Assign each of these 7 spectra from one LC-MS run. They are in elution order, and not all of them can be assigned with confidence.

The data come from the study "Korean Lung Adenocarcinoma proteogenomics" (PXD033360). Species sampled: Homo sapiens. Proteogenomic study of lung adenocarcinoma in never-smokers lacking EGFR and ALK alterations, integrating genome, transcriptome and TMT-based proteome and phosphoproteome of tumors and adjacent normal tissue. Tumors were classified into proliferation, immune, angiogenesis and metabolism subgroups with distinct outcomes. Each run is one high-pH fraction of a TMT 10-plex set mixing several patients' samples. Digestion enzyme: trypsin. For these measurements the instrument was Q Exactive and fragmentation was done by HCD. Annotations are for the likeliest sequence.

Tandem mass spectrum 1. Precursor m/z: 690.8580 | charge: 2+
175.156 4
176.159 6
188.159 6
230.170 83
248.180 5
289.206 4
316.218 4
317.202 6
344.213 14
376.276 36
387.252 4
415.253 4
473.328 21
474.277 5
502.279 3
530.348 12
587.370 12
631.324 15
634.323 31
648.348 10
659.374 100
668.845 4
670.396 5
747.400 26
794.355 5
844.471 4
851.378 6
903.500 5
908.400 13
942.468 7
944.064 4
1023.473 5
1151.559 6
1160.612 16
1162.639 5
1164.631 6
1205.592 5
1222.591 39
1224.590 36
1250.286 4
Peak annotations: y1+ at 376.28 | y2+ at 473.33 | y3+ at 530.35 | y4+ at 587.37 | y5+ at 747.40 | b1+ at 317.20 | b4+ at 634.32 | b5+ at 794.36 | b6+ at 851.38 | b7+ at 908.40 | a1+ at 289.21 | intact tag at 230.17
First choice: [TMT6plex]-STTDC[Carbamidomethyl]GGPK[TMT6plex] - 0.80; else something else - 0.20

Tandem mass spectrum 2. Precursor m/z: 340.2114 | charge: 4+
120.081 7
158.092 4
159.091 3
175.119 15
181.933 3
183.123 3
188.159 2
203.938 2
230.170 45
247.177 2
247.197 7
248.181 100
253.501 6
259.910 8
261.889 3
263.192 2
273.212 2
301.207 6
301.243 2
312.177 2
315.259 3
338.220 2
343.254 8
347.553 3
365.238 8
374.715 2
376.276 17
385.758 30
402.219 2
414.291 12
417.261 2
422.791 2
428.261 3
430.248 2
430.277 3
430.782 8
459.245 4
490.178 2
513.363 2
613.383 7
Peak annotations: nothing assigned
First choice: no reliable match

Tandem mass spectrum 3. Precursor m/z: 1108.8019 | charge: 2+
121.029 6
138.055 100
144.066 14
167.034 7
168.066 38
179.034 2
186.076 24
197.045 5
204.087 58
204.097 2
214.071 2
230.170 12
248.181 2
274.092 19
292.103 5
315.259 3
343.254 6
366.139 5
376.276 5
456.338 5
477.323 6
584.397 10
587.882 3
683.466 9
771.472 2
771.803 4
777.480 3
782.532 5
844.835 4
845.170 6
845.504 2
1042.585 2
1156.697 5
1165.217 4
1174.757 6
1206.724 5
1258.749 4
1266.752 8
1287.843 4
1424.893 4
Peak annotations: nothing assigned
First choice: unassigned

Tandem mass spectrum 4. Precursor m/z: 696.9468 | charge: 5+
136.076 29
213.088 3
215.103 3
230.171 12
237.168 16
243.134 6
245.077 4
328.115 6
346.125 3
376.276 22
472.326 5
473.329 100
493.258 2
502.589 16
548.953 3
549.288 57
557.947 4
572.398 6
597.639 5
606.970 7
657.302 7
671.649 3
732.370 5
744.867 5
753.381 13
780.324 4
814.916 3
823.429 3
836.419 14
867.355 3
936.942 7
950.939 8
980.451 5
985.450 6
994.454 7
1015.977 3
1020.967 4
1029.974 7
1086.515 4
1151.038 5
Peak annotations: nothing assigned
First choice: no reliable match

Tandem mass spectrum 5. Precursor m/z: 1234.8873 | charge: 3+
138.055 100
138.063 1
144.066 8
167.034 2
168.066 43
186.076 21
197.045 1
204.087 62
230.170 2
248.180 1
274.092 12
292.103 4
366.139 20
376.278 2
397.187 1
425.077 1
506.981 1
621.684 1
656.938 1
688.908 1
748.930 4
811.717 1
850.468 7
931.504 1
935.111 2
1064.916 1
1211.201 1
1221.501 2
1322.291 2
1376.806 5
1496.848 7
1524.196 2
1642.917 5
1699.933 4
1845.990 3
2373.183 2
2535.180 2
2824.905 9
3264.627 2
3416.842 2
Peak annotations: nothing assigned
First choice: unidentified

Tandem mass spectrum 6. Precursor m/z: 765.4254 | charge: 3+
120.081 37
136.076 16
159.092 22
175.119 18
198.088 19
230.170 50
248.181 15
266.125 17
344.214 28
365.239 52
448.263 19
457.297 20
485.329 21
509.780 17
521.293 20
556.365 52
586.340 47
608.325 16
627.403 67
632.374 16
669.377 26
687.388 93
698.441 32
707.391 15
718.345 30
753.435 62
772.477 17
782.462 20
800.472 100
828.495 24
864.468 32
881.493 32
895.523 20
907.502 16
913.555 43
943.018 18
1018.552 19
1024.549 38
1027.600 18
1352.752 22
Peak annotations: nothing assigned
First choice: unassigned

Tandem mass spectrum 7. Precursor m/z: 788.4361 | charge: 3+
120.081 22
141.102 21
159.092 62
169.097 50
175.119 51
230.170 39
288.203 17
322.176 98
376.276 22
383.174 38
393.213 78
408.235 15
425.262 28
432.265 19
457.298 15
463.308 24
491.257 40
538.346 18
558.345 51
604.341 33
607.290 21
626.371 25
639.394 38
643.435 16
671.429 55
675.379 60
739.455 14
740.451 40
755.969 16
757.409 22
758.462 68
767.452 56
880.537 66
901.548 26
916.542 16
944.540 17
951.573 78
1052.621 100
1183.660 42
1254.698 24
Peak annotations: nothing assigned
First choice: no peptide assigned